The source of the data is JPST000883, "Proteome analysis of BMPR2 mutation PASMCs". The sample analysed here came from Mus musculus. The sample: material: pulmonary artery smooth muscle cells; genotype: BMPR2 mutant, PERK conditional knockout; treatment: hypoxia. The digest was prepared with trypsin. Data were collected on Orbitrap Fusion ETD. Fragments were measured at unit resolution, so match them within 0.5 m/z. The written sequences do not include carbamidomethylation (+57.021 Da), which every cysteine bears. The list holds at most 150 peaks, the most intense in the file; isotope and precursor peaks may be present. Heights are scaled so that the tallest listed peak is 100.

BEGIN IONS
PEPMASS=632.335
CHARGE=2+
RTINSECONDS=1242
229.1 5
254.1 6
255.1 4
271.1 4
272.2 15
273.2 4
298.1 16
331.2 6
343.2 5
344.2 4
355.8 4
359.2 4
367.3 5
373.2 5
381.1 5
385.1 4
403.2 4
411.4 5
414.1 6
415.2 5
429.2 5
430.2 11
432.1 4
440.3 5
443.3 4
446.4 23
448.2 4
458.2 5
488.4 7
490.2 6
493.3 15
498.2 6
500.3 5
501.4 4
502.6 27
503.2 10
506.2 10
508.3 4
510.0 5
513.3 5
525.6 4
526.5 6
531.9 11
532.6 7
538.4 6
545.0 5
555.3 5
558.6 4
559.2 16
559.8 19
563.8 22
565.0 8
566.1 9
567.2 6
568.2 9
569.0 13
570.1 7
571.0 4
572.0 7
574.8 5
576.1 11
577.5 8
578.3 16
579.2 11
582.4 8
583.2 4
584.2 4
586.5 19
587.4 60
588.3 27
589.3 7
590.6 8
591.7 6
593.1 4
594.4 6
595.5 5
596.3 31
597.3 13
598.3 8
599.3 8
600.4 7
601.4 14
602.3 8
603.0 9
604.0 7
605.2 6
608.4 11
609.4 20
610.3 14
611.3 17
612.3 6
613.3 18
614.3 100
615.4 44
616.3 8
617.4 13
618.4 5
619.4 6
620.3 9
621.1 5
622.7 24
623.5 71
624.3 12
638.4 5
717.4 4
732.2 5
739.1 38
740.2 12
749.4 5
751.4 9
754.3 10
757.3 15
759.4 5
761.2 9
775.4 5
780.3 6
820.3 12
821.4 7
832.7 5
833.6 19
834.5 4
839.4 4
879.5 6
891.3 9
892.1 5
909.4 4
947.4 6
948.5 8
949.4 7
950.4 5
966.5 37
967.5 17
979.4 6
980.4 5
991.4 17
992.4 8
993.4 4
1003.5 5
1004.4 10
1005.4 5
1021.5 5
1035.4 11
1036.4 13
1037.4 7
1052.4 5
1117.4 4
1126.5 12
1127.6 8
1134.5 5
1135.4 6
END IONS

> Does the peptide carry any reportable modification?
No, there is none to report.

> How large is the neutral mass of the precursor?
1262.655 Da [(m/z − 1.00728) × 2].

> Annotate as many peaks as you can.
y3 +LLK at 373.2 | y6 +GAH at 638.4 | y7 +L at 751.4 | y8 +Q at 879.5 | y9 +S at 966.5 | y10 +C at 1126.5 | y10++ at 563.8 | b2 +HC at 298.1 | b3 +S at 385.1 | b4 +Q at 513.3 | b7 +LGA at 754.3 | b8 +H at 891.3 | b9 +L at 1004.4 | y4-NH3 at 493.3 | parent-H2O++ at 623.5 | b8 isotope at 892.1 | y9 isotope at 967.5 | b9 isotope at 1005.4 | y10 isotope at 1127.6

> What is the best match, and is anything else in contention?
HCSQLGAHLLK
Estimated probability: 99%
Other contenders: none found